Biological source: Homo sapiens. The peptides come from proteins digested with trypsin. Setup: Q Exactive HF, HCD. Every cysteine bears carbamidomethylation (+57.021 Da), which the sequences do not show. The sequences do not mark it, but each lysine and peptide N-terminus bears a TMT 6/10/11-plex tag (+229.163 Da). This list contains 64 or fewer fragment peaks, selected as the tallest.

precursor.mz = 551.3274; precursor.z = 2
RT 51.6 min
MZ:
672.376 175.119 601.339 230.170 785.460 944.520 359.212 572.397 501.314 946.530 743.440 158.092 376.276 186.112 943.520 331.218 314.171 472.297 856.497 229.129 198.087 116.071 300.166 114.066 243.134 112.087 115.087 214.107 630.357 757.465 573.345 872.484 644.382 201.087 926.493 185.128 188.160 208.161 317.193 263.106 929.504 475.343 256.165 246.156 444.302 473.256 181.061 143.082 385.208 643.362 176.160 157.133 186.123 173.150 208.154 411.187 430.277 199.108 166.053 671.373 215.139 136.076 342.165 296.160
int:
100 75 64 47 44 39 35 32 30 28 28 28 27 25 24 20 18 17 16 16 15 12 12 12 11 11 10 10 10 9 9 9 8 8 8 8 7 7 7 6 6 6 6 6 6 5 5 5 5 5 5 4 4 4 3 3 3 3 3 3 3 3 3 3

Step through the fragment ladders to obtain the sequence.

Precursor m/z = 551.3274, charge = 2+, neutral mass = 1100.640 Da.

y ladder (C-terminus first), start = water + proton (19.018):
y1 175.119: +156.101 = R
y2 246.156: +71.037 = A
y3 317.193: +71.037 = A
y4 430.277: +113.084 = L/I
y5 501.314: +71.037 = A
y6 630.357: +129.043 = E
y7 743.440: +113.083 = L/I
Spacing between the final y ion and MH+: 358.21 = E with the terminal +229.16

Here is the b series, read from the N-terminus and starting from a proton (1.007):
b1 359.212: +358.205 = E with the terminal +229.16
b2 472.297: +113.085 = L/I
b3 601.339: +129.042 = E
b4 672.376: +71.037 = A
b5 785.460: +113.084 = L/I
b6 856.497: +71.037 = A
From the last b ion up to MH+ less water: 227.14 = a gap, perhaps A + R, or L/I + N, or Q + V

For the matched peptide, ELEALAAR, the calculated mass is 1100.639 Da. Note that the steps do not separate L from I.

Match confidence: secure, 99%
Assignments:
  112.087 imm(R-NH3)
  115.087 internal-AA-CO
  143.082 internal-AA
  157.133 internal-AL-CO
  158.092 y1-NH3
  175.119 y1
  185.128 internal-AL
  201.087 internal-EA
  215.139 internal-LE-CO
  229.129 y2-NH3
  230.170 tag ion
  243.134 internal-LE
  246.156 y2
  256.165 internal-ALA
  296.160 internal-LEA-H2O
  300.166 y3-NH3
  314.171 internal-LEA
  317.193 y3
  331.218 a1
  359.212 b1
  385.208 internal-EALA
  430.277 y4
  444.302 a2
  472.297 b2
  501.314 y5
  573.345 a3
  601.339 b3
  630.357 y6
  644.382 a4
  672.376 b4
  743.440 y7
  757.465 a5
  785.460 b5
  856.497 b6